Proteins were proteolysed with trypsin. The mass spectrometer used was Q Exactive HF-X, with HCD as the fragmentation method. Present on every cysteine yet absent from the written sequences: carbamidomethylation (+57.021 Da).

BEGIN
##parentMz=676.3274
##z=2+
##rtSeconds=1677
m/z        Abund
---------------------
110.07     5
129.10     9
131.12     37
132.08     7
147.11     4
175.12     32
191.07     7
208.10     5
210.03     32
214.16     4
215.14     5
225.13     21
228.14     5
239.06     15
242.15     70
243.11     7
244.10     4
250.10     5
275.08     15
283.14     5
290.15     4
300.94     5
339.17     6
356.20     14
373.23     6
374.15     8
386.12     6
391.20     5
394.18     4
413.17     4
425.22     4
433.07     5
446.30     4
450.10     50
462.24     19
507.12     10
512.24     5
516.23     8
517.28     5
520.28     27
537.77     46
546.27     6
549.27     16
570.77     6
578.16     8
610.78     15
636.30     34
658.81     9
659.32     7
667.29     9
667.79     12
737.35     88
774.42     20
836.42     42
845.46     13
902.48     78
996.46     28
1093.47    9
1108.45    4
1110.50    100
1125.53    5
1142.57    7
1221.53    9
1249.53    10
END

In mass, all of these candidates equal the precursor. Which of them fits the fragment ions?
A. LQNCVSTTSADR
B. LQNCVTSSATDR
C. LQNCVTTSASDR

Result: B, LQNCVTSSATDR. Ion matches (b and y): 10 for A, 12 for B and 10 for C.

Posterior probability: 0.99
Assignments: 175.12: y1; 214.16: a2; 225.13: b2-NH3; 242.15: b2; 243.11: QN internal; 275.08: NC internal; 290.15: y2; 339.17: b3-NH3; 356.20: b3; 374.15: NCV internal; 391.20: y3; 462.24: y4; 516.23: b4; 549.27: y5; 610.78: y11-H2O++; 636.30: y6; 737.35: y7; 836.42: y8; 996.46: y9; 1093.47: y10-NH3; 1110.50: y10; 1221.53: y11-NH3